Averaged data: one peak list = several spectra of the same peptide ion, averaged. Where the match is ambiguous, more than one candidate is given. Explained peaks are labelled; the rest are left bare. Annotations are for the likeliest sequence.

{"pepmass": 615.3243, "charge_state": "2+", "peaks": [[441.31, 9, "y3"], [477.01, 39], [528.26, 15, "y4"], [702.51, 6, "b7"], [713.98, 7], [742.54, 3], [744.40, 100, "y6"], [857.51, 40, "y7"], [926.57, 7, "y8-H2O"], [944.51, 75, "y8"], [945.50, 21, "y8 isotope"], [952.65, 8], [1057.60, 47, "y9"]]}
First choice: TALSLSESFFK, 0.99
Mods: none | Monoisotopic mass: 1228.6340 Da | Share of listed intensity explained: 85% | Order not fixed by the main ion series: T1-A2, S6-E7, F9-K11

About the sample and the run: Organism of origin: Plasmodium falciparum. MS2 fragmentation method: CID. Fragment m/z values are accurate only to about 0.5.